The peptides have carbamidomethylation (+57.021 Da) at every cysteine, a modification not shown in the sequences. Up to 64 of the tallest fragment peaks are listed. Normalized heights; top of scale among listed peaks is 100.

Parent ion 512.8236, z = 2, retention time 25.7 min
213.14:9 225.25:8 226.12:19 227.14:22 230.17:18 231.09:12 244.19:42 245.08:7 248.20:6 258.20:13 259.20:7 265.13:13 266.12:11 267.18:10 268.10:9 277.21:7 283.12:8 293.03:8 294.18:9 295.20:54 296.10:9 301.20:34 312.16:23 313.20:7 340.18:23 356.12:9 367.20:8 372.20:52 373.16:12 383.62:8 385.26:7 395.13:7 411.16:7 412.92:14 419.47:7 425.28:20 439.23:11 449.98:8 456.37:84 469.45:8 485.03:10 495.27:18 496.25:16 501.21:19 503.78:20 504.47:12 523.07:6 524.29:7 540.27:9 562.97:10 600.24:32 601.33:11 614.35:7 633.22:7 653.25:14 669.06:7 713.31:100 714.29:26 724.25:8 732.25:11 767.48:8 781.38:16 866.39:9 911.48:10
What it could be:
1) LK(+70.04)LVEAGPK, probability 90%
Modifications: butyrylation on K2
Formula: C48H85N11O13
Monoisotopic mass: 1023.6328 Da
Cleavages seen: 7 of 8
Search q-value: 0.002
Protein: NADH dehydrogenase-like protein YjlD (yjlD, P80861)
Residues whose order the peaks leave open: P8-K9
Matched peaks: y2 +PK 244.19, y3 +G 301.20, y4 +A 372.20, y5 +E 501.21, y6 +V 600.24, y7 +L 713.31, y8 +K(+70.04) 911.48, y8(2+) 456.37, b2 +LK(+70.04) 312.16, b3 +L 425.28, b4 +V 524.29, b5 +E 653.25, b7 +AG 781.38, y2-18 226.12, y3-18 283.12, b2-18 294.18, b2-17 295.20, prec-18(2+) 503.78, y4 13C 373.16, y6 13C 601.33, y7 13C 714.29

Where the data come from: Biological source: Bacillus subtilis subsp. subtilis NCIB 3610 = ATCC 6051 = DSM 10. Sample details: strain: NCIB 3610; material: pellicle biofilm cells; time: 28 h. Digested with trypsin. The spectra were recorded with HCD fragmentation. The fragment scans are low resolution (about ±0.5 m/z).